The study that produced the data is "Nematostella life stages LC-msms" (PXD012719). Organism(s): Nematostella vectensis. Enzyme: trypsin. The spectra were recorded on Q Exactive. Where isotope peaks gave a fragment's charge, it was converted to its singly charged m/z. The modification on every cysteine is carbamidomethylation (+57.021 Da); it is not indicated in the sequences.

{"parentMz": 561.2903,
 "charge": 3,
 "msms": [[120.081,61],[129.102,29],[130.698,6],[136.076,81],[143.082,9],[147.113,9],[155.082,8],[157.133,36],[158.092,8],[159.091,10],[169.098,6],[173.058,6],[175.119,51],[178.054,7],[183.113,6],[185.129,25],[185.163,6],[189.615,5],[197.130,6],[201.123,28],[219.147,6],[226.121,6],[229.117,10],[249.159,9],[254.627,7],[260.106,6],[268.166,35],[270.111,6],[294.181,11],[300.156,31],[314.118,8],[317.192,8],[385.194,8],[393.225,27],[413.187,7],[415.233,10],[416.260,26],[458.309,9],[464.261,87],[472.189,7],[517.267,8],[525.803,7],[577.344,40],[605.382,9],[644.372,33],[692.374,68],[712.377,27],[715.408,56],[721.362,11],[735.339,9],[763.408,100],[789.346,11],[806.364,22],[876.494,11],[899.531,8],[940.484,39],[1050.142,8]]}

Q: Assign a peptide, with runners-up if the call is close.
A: YLNSEQALADLAAFR
Match confidence: 99%

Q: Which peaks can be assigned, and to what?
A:
ion	m/z
y1	175.12
y3	393.23
y4	464.26
y5	577.34
y6	692.37
y7	763.41
y8	876.49
b6	735.34
b7	806.36
y1-NH3	158.09
b7-NH3	789.35
a2	249.16
internal-AA	143.08
internal-AL-CO	157.13
internal-AL	185.13
internal-DL-CO	201.12
internal-DL	229.12
internal-LAD	300.16
immonium F	120.08
immonium Y	136.08

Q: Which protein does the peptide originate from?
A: Serine protease K12H4.7 (NEMVEDRAFT_v1g204006, A7RYG7), residues 107 to 121.

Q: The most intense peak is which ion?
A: The signal at m/z 763.408 corresponds to y7, namely the last 7 residues (ADLAAFR), charge 1+.